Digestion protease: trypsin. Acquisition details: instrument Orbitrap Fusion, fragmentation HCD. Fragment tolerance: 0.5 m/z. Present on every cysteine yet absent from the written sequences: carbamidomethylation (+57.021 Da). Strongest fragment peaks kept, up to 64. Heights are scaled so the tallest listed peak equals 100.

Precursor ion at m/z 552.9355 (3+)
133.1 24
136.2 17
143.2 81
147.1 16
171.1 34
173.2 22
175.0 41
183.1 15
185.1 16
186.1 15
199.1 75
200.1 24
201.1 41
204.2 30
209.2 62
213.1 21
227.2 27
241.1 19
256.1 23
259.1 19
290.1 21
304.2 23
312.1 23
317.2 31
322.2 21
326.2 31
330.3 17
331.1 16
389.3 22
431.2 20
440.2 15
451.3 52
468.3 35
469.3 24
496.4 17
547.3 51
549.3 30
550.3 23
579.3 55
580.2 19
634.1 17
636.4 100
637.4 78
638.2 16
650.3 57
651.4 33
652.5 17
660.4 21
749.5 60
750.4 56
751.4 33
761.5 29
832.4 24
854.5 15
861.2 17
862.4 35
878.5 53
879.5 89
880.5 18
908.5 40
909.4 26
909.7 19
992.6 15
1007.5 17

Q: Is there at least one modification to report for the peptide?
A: No modifications to list.

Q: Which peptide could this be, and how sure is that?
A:
1. HALEQAEELSCTLR - 0.99

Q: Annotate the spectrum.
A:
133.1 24 unassigned
136.2 17 unassigned
143.2 81 unassigned
147.1 16 unassigned
171.1 34 unassigned
173.2 22 unassigned
175.0 41 y1+
183.1 15 unassigned
185.1 16 unassigned
186.1 15 unassigned
199.1 75 unassigned
200.1 24 unassigned
201.1 41 unassigned
204.2 30 unassigned
209.2 62 b2+
213.1 21 unassigned
227.2 27 unassigned
241.1 19 unassigned
256.1 23 unassigned
259.1 19 unassigned
290.1 21 b5++
304.2 23 b3-H2O+
312.1 23 unassigned
317.2 31 unassigned
322.2 21 b3+
326.2 31 unassigned
330.3 17 unassigned
331.1 16 unassigned
389.3 22 y3+
431.2 20 unassigned
440.2 15 y7++
451.3 52 b4+
468.3 35 unassigned
469.3 24 unassigned
496.4 17 unassigned
547.3 51 precursor-H2O+++
549.3 30 y4+
550.3 23 unassigned
579.3 55 b5+
580.2 19 b5+ iso1
634.1 17 unassigned
636.4 100 y5+
637.4 78 unassigned
638.2 16 unassigned
650.3 57 b6+
651.4 33 unassigned
652.5 17 unassigned
660.4 21 unassigned
749.5 60 y6+
750.4 56 unassigned
751.4 33 unassigned
761.5 29 unassigned
832.4 24 unassigned
854.5 15 unassigned
861.2 17 unassigned
862.4 35 unassigned
878.5 53 y7+
879.5 89 unassigned
880.5 18 unassigned
908.5 40 b8+
909.4 26 b8+ iso1
909.7 19 unassigned
992.6 15 unassigned
1007.5 17 y8+